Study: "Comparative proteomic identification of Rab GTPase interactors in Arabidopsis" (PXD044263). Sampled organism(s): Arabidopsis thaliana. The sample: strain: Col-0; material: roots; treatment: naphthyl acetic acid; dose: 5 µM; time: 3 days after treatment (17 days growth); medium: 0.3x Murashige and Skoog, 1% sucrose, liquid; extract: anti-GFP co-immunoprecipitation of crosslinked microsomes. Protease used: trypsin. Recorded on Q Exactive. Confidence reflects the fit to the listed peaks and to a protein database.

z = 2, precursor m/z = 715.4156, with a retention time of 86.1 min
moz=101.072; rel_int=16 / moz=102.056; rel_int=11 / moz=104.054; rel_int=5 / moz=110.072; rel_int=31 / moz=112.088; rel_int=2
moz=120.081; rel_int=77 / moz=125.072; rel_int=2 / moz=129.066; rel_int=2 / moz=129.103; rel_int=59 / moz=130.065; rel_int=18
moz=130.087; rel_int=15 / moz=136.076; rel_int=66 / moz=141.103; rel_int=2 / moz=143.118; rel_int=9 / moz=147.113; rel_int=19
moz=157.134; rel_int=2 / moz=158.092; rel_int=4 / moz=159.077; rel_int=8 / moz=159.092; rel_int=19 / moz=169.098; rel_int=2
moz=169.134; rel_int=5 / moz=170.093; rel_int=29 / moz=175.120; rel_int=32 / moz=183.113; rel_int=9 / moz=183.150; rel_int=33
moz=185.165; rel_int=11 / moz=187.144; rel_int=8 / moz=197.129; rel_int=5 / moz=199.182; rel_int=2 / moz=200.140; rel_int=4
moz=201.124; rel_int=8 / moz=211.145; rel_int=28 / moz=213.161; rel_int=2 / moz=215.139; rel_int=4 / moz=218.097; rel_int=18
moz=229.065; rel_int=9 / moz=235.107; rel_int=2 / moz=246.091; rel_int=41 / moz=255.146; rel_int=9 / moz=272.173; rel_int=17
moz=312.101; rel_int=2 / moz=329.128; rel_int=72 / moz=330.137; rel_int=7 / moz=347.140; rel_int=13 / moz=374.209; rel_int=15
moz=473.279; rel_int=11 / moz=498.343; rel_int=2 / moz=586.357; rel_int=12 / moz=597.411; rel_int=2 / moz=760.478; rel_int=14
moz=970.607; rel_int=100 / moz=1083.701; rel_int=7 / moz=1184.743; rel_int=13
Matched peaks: y1+ 175.120, y2+ 272.173, y4+ 498.343, y5+ 597.411, y6+ 760.478, y8+ 970.607, y9+ 1083.701, y10+ 1184.743, b2+ 246.091, b3+ 347.140, y1-NH3+ 158.092, y2-NH3+ 255.146, b2-NH3+ 229.065, b3-H2O+ 329.128, a2+ 218.097, LP-CO internal 183.150, VL-CO internal 185.165, TL-CO internal 187.144, TL-H2O internal 197.129, LP internal 211.145, VL internal 213.161, TL internal 215.139, PIY internal 374.209, PIYV internal 473.279, Imm-M 104.054, Imm-R-NH3 112.088, Imm-Y 136.076
Peptide matches:
* NMTLPIYVLLPR (99%)
Calculated mass: 1428.8163 Da
Share of listed intensity explained: 59%
Backbone bonds with an ion: 8 of 11
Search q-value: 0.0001
Neutral mass: 1428.817 Da
Order not shown by the fragments: N1-M2, P5-I6